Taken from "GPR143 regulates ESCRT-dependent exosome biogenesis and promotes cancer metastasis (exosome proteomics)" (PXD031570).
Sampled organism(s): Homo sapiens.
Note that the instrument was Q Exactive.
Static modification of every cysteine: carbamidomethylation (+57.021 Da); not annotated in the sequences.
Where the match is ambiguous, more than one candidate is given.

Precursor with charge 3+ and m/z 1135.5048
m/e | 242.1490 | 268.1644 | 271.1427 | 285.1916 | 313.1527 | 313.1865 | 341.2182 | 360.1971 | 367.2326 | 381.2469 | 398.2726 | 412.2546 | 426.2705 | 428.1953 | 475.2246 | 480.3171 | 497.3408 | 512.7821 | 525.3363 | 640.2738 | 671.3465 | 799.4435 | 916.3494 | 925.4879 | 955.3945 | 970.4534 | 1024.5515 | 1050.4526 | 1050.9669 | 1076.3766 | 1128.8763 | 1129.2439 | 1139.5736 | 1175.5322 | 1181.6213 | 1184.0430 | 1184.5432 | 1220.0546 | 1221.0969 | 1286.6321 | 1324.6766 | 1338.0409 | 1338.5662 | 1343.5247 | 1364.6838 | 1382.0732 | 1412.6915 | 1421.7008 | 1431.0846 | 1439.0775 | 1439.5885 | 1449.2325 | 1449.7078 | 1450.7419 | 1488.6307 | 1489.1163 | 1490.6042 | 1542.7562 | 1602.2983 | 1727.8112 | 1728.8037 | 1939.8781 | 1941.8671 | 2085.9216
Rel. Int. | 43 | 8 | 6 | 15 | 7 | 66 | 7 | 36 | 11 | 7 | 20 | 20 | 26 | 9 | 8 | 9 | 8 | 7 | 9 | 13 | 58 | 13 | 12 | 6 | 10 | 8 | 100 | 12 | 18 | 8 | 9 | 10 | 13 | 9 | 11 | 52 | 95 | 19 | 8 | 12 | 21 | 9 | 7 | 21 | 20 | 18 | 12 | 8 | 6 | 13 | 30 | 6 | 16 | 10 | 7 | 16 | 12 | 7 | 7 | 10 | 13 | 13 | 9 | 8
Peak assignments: 360.1971 = y3 +NAR; 475.2246 = y4 +D; 671.3465 = y6 +PV; 799.4435 = y7 +K; 1024.5515 = y9 +PQ; 512.7821 = y9^2; 1139.5736 = y10 +D; 1412.6915 = y12 +SW; 1727.8112 = y14 +WE; 1939.8781 = y16 +PD; 970.4534 = y16^2; 1050.4526 = y17^2 +C; 1184.0430 = y20^2 +PGL; 242.1490 = b3 +ALG; 313.1865 = b4 +A; 426.2705 = b5 +L; 525.3363 = b6 +V; 1175.5322 = y20-NH3^2; 285.1916 = a4; 398.2726 = a5; 497.3408 = a6; 268.1644 = int PGL; 341.2182 = int GALV; 428.1953 = int PGLC; 640.2738 = int PGLCPD; 1050.9669 = y17^2+i; 1184.5432 = y20^2+i; 1728.8037 = y14+i
Proposed peptides:
1. ALGALVDS(+79.97)CAPGLCPDWESWDPQKPVDNAR: near certain
Modified residues: phosphorylation on S8 | Monoisotopic mass: 3403.5003 Da | Backbone bonds with an ion: 15 of 29 | Protein match: Filamin-B (FLNB, O75369) | Location: 170-199 | Species: Homo sapiens | Precursor neutral mass: 3403.493 Da | Order taken from the database: A1-G3, D7-A10, P11-L13, P15-D16, W17-E18, S19-W20, P22-Q23, P25-V26, N28-R30